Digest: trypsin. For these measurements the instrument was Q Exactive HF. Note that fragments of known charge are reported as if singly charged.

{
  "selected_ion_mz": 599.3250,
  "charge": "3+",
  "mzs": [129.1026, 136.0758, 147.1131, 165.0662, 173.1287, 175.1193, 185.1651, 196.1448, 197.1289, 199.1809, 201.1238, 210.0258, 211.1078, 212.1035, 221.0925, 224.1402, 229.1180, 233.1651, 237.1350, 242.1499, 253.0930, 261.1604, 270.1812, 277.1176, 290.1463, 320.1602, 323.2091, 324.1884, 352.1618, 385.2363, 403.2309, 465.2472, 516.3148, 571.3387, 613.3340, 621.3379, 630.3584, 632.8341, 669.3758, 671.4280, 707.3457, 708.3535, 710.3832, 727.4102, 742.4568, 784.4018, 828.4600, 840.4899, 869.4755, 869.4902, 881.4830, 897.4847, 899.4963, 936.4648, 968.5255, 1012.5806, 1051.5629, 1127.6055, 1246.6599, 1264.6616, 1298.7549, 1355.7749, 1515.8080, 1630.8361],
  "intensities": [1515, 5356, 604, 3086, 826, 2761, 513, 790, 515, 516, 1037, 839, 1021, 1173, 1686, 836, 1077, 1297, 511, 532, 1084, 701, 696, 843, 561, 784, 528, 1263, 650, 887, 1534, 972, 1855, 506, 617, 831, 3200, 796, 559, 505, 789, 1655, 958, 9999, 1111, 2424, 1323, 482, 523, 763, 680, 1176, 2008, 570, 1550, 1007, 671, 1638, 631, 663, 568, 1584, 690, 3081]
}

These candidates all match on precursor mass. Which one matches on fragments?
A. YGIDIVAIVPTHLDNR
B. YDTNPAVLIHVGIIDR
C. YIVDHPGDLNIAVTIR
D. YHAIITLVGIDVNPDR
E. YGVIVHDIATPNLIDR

E, which is YGVIVHDIATPNLIDR.

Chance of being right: 90%
Assigned peaks: 727.41 y6; 136.08 Y immonium; 630.36 y5; 175.12 y1; 784.40 b7; 899.50 y8; 516.31 y4; 221.09 b2; 1127.61 y10; 968.53 b9; 403.23 y3; 828.46 y7; 897.48 b8; 212.10 int(PN); 253.09 int(HD); 229.12 int(DI); 201.12 int(DI-CO); 1012.58 y9; 465.25 int(IVHD); 710.38 y6-NH3; 632.83 y11++; 320.16 b3; 869.49 a8; 270.18 int(GVI); 881.48 y8-H2O; 1051.56 b10-H2O; 1264.66 y11; 352.16 int(VHD); 1246.66 y11-H2O; 613.33 y5-NH3; 290.15 y2; 669.38 b6; 237.14 int(VH)